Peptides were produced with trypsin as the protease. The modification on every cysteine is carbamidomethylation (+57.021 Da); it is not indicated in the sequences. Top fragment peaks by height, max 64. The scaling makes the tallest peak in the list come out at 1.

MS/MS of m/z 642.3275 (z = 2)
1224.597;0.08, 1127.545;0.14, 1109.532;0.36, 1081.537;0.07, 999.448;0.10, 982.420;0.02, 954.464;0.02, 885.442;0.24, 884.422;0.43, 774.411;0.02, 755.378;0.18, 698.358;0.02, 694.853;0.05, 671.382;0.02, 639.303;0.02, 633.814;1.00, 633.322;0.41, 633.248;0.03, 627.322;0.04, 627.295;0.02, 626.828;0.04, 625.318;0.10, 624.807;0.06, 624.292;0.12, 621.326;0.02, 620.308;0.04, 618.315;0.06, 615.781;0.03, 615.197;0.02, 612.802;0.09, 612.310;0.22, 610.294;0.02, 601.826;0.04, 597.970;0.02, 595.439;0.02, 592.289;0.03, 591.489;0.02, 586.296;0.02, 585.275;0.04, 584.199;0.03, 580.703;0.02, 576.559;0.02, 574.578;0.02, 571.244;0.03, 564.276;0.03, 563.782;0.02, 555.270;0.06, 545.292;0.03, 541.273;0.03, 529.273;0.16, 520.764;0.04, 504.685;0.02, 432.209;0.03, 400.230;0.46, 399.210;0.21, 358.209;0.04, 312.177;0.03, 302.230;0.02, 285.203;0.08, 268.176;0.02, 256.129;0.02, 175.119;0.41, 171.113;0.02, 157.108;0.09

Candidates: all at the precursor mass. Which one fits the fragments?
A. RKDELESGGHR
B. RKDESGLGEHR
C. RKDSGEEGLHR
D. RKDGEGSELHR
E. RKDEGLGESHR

The answer is E. A count of matched b and y ions gives 12 for A, 12 for B, 10 for C, 12 for D and 17 for E.

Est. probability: 0.99
Peak assignments: y_1-H2O 157.11; internal GL 171.11; y_1 175.12; b_2-NH3 268.18; b_2 285.20; y_2 312.18; y_3 399.21; b_3 400.23; b_4 529.27; b_10^2+ 555.27; y_10^2+ 564.28; y_5 585.28; b_5 586.30; parent-H2O^2+ 633.32; parent-NH3^2+ 633.81; y_6 698.36; y_7 755.38; y_8 884.42; b_8 885.44; b_9-H2O 954.46; y_9-NH3 982.42; y_9 999.45; a_10 1081.54; b_10 1109.53; y_10 1127.55